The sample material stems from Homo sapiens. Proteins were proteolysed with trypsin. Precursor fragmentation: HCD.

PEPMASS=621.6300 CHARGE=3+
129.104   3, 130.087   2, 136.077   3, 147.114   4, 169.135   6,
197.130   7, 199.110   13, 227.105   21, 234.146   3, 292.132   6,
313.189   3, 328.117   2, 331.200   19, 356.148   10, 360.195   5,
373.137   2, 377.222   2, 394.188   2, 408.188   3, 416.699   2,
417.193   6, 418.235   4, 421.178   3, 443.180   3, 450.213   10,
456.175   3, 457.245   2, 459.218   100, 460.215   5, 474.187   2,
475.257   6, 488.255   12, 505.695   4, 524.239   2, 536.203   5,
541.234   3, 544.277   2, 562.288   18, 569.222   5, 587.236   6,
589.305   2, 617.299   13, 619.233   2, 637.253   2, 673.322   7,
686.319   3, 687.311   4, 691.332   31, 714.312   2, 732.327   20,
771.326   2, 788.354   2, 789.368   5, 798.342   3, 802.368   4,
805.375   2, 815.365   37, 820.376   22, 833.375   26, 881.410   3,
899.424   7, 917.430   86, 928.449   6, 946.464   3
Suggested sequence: PVYQEDTIPEESGSPSK (almost certain)
Modified residues: none
Matched intensity: 89%
Protein match: Regulator of G-protein signaling 3 (RGS3, P49796)
Position in protein: 483-499
Taxon: Homo sapiens
Precursor neutral mass: 1861.868 Da
Stretches of unproven order: P1-V2
Explained peaks:
459.218,y9^2+
917.430,y9
815.365,b7-18
691.332,y7
833.375,b7
820.376,y8
227.105,int. PE
732.327,b6
331.200,y3
562.288,y6
199.110,int. PE-28
617.299,b5
488.255,b4
356.148,int. PEE
450.213,y9-18^2+
197.130,b2
673.322,y7-18
899.424,y9-18
169.135,a2
475.257,y5
292.132,int. YQ
587.236,int. PEESGS
928.449,b8-18
360.195,b3
536.203,int. YQED
147.114,y1
418.235,y4
802.368,y8-18
129.104,y1-18
313.189,y3-18
946.464,b8
234.146,y2
421.178,int. YQE
136.077,imm. Y
443.180,int. PEES
805.375,a7
589.305,a5
373.137,int. QED
714.312,b6-18
457.245,y5-18
130.087,y1-17
544.277,y6-18
474.187,int. QEDT